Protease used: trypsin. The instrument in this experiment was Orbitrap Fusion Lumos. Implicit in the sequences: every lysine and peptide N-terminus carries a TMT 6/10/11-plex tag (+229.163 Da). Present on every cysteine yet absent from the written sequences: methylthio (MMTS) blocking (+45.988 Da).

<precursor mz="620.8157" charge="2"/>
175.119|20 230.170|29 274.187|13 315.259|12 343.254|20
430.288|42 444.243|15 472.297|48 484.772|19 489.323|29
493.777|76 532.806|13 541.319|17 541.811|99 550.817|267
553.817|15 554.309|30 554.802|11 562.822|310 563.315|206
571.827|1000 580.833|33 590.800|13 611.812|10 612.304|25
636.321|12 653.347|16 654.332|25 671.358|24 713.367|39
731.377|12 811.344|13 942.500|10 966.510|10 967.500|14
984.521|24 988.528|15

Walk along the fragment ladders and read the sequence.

The neutral mass of the precursor (m/z 620.8157, 2+) is 1239.617 Da.

Here is the y series, read from the C-terminus and starting from water plus a proton (19.018):
y1 175.119: +156.101 = R
y2 274.187: +99.068 = V
y3 430.288: +156.101 = R
MH+ exceeds the last y ion by 810.34, corresponding to residues not identified by this step

b ladder as read from the N-terminus, with a proton (1.007) as the base:
b1 343.254: +342.247 = L/I with the terminal +229.16
b2 472.297: +129.043 = E
b 811.344: +339.047 = residues not identified by this step
From the last b ion to the whole peptide (MH+ - H2O): 411.27 = residues not identified by this step

Result: LE{339.047}RVR, incomplete where a mass is shown. L is written for L/I.

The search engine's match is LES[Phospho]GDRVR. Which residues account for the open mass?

S[Phospho]GD weighs 339.047, for the gap of 339.047.
The peptide's calculated mass is 1239.618 Da.

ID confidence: near certain
Fragment assignments: 175.119 -> y1; 230.170 -> cleaved tag; 274.187 -> y2; 315.259 -> a1; 343.254 -> b1; 430.288 -> y3; 472.297 -> b2; 484.772 -> b7-H3PO4^2; 541.319 -> b3-H3PO4; 571.827 -> parent-H3PO4^2; 611.812 -> parent-H2O^2; 612.304 -> parent-NH3^2; 671.358 -> y6-H3PO4; 713.367 -> b5-H3PO4; 811.344 -> b5